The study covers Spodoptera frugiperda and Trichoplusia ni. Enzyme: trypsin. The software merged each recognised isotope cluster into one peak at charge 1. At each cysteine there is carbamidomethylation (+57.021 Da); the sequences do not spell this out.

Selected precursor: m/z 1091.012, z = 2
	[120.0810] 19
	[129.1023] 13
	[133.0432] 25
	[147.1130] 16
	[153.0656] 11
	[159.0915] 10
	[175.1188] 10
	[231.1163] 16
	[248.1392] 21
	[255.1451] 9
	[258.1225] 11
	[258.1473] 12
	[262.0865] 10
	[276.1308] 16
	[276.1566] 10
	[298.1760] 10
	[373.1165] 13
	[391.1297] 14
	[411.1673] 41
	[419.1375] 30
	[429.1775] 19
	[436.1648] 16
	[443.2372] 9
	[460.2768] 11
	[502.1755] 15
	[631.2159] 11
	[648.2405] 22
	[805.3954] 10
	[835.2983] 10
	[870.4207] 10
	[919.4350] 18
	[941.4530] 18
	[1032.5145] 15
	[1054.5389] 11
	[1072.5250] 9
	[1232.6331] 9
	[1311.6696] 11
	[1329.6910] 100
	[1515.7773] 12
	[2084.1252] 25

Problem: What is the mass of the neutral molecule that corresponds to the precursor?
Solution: 2180.009 Da = 2 × (m/z − 1.00728).

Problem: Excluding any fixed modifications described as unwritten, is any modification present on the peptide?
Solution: None.

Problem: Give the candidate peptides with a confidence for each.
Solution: QFCTEWPSLLNSEEAIEK (secure)

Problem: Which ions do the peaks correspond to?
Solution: imm F (120.0810), y1-H2O (129.1023), imm C(cam) (133.0432), y1 (147.1130), imm W (159.0915), a2 (248.1392), b2-H2O (258.1225), y2-H2O (258.1473), int. CT (262.0865), b2 (276.1308), y2 (276.1566), int. PSL (298.1760), int. CTE-H2O (373.1165), int. CTE (391.1297), b3-NH3 (419.1375), b3 (436.1648), y4 (460.2768), b5-H2O (648.2405), y7 (805.3954), b6-NH3 (835.2983), y8 (919.4350), y9 (1032.5145), y11 (1232.6331), y12-H2O (1311.6696), y12 (1329.6910), y13 (1515.7773)

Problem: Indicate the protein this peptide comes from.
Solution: 28S ribosomal protein S35, mitochondrial (LOC118280971, A0A9R0DJR8, Spodoptera frugiperda), residues 141 to 158; the same sequence is also encoded elsewhere (other genes: 1).

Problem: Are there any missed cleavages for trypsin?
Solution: None were missed.

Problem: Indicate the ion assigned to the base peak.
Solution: The ion y12 gives the peak at m/z 1329.6910; it corresponds to the last 12 residues (PSLLNSEEAIEK), charge 1+.